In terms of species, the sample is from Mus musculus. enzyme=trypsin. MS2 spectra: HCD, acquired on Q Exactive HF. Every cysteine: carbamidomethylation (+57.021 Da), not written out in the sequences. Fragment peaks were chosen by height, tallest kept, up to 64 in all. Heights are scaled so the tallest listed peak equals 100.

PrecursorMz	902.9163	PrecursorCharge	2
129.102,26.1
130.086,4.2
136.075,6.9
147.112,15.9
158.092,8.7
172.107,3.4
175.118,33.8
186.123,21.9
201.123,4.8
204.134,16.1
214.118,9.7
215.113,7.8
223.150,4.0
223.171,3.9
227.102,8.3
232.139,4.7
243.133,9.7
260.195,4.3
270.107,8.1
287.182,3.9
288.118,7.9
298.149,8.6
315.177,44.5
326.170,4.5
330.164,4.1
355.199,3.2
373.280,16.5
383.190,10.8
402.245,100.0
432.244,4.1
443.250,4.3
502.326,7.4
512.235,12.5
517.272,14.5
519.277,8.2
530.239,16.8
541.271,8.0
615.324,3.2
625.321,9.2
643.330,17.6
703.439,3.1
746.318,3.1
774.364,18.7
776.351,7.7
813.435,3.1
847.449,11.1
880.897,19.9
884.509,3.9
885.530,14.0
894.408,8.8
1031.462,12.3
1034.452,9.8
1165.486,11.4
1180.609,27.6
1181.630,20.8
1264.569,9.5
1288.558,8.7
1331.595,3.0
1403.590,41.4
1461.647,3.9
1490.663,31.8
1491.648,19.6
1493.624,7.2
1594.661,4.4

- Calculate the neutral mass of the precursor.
  The neutral mass is 1803.818 Da, from (m/z − 1.00728) × 2.

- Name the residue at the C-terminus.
  Arginine (R).

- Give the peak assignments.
  158.092,y1-NH3
175.118,y1
215.113,y2-NH3
227.102,internal PE
232.139,y2
287.182,a3
298.149,b3-NH3
315.177,b3
326.170,internal PEV
402.245,y4
517.272,y5
541.271,b5
894.408,parent-NH3(2+)
1031.462,b9
1034.452,y10
1165.486,y11
1264.569,y12
1288.558,b12
1403.590,b13
1490.663,y14

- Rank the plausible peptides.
  TGRPEVMMEGAEDGLGR
How sure: 0.99

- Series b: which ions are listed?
  b3, b5, b9, b12 and b13.